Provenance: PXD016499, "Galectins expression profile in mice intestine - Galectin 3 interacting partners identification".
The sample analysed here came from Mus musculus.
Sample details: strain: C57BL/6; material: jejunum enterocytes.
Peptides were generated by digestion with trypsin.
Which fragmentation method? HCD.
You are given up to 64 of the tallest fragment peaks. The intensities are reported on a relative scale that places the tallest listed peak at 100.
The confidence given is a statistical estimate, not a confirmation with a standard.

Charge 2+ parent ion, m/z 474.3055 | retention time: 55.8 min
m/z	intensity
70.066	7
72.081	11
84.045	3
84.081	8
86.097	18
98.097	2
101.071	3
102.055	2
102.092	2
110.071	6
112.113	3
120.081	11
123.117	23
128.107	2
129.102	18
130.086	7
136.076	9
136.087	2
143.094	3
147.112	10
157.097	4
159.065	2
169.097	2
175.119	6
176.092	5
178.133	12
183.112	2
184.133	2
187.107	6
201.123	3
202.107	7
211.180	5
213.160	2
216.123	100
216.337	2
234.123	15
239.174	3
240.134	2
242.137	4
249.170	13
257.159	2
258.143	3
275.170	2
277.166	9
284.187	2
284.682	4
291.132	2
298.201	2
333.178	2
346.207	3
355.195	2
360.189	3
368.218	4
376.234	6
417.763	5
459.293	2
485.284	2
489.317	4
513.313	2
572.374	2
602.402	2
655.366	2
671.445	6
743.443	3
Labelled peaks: 129.102: y1-H2O, 86.097: immonium L/I, 249.170: a2, 72.081: immonium V, 147.112: y1, 277.166: b2, 84.081: immonium K-NH3, 130.086: y1-NH3, 376.234: b3, 671.445: y6, 110.071: immonium H, 489.317: b4, 258.143: y2-NH3, 346.207: y3, 101.071: immonium Q, 84.045: immonium Q-NH3, 112.113: a1, 572.374: y5, 459.293: y4, 602.402: b5, 275.170: y2, 257.159: y2-H2O
Peptide call: (+26.02)-IHVILAQK
Chance of being right: 0.85
Theoretical neutral mass: 946.5964 Da
Precursor mass error: +0.1 ppm
Intensity explained: 33%
Backbone bonds with an ion: 6 of 7
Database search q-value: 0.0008
Measured neutral mass: 946.596 Da
Residues whose order the peaks leave open: I1-H2